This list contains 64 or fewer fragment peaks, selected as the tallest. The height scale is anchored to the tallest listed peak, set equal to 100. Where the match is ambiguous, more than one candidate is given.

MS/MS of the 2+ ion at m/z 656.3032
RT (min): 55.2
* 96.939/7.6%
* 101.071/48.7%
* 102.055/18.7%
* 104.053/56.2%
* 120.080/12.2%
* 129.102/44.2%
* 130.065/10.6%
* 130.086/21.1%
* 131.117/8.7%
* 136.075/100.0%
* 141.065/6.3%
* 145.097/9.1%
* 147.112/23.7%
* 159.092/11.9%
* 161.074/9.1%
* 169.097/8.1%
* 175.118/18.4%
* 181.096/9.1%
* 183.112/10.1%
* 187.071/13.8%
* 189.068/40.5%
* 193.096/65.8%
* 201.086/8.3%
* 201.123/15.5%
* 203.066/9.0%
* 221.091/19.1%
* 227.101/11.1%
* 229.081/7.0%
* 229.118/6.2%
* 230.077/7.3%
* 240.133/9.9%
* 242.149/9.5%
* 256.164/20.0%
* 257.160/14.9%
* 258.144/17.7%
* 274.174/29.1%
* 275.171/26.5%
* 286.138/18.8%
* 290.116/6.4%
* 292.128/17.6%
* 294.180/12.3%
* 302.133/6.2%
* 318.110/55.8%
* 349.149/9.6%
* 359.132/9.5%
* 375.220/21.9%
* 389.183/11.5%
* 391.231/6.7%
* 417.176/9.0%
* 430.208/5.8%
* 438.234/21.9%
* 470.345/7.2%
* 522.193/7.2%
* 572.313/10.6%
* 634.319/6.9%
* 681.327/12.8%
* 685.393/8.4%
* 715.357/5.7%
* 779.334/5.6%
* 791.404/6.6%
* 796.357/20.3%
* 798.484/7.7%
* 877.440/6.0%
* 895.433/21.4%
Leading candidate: MGEVVDGWYQK
P(correct): 99%
Modified residues: none; Calculated mass: 1310.5965 Da; Explained intensity: 62%; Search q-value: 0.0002; Protein's organism: Nitrospira moscoviensis; Neutral mass: 1310.592 Da
Assigned peaks: imm(Q) (101.071) | imm(E) (102.055) | imm(M) (104.053) | y1-H2O (129.102) | y1-NH3 (130.086) | imm(Y) (136.075) | y1 (147.112) | imm(W) (159.092) | a2 (161.074) | internal GE (187.071) | b2 (189.068) | internal EV-CO (201.123) | internal EV (229.118) | y2-H2O (257.160) | y2-NH3 (258.144) | y2 (275.171) | internal GEV (286.138) | a3 (290.116) | internal YQ (292.128) | b3 (318.110) | internal DGW (359.132) | a4 (389.183) | b4 (417.176) | y3 (438.234) | internal DGWY (522.193) | y5 (681.327) | y6-NH3 (779.334) | y6 (796.357) | y7 (895.433)

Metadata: The sample analysed here came from Nitrospira moscoviensis. The sample: run type: fraction series; strain: M-1; genome: NZ_CP011801.1; material: cells; medium: NOB mineral salts medium with nitrite; setting: membrane bioreactor, steady state; extract: soluble protein fraction, high pH reversed-phase fractionated; fraction: high pH fraction 3. The protease here was trypsin. Tandem mass spectra were obtained on Q Exactive.